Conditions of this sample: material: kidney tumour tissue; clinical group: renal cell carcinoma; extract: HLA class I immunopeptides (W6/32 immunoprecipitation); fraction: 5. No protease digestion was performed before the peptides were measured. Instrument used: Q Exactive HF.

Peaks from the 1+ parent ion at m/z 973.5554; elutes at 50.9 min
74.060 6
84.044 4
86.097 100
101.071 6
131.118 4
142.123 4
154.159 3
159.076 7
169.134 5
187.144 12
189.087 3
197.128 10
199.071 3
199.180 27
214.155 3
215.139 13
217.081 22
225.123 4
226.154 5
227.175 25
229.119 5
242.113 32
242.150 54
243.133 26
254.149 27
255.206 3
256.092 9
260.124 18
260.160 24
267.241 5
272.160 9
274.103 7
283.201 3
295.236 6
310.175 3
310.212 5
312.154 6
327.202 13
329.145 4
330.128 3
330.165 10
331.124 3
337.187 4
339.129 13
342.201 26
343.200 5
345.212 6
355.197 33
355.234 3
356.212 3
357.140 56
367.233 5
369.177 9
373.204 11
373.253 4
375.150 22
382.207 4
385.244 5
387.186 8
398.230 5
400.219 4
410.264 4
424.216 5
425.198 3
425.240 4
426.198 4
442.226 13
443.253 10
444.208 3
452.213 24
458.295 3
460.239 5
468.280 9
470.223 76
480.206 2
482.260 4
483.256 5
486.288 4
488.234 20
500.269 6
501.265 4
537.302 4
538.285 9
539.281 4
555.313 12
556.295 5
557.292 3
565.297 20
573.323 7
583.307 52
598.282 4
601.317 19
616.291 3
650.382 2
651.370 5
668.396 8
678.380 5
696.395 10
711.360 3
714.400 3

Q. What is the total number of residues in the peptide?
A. Number of residues: 9.

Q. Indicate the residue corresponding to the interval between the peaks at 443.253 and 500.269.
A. Between the peaks lies a gap of 57.016, matching glycine (G), for which the residue mass is 57.021.

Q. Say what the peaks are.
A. T immonium (74.060), Q-17 immonium (84.044), L/I immonium (86.097), Q immonium (101.071), a2 (199.180), b2 (227.175), int(TGT-18) (242.113), y2-18 (242.150), int(GTI-18) (254.149), int(DTG-18) (256.092), int(TGT) (260.124), y2 (260.160), int(GTI) (272.160), int(DTG) (274.103), int(LDT-18) (312.154), int(LDT) (330.165), b3 (342.201), y3-18 (355.234), int(TGTI) (373.204), int(DTGT) (375.150), int(LDTG) (387.186), int(GTIQ) (400.219), b4-18 (425.240), b4 (443.253), b5-18 (482.260), b5 (500.269), a6 (573.323), b6-18 (583.307), b6 (601.317), b7-18 (696.395), b7 (714.400)

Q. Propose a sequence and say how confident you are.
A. ILDTGTIQL, firm, 99%

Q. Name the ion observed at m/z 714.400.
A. The annotation at m/z 714.400 is b7, which stands for the first 7 residues (ILDTGTI), charge 1+.

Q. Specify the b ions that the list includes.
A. b2, b3, b4, b5, b6 and b7.

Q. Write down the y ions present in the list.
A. y2.

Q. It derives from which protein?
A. N-acetyltransferase 8 (NAT8, Q9UHE5), residues 174 to 182.